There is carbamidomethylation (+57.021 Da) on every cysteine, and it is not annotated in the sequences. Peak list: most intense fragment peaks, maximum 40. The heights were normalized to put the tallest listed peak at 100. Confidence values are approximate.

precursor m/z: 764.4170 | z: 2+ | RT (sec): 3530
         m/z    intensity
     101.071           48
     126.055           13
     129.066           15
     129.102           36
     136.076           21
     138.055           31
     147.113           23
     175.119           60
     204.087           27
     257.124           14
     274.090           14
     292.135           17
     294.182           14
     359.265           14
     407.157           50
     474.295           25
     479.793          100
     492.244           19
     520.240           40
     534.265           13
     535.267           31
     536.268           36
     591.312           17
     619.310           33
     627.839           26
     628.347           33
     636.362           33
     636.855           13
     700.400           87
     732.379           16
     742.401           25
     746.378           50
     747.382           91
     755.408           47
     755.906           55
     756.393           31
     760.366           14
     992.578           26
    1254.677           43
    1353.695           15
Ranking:
  GAQPTDTVRNILSR (prob. 90%)
Modified residues: none | Monoisotopic mass: 1526.8165 Da | Matched intensity: 33% | Bonds covered: 4 of 13 | Stretches of unproven order: G1-A2, P4-D6, T7-S13
Fragment assignments: 101.07 a2; 129.07 b2; 175.12 y1; 257.12 b3; 479.79 y8²⁺; 627.84 y11-NH3²⁺; 636.36 y11²⁺; 755.41 p-H2O²⁺; 755.91 p-NH3²⁺; 1254.68 y11-NH3

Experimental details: The digestion used trypsin. Fragment spectra were generated by HCD and measured on Orbitrap Exploris 480.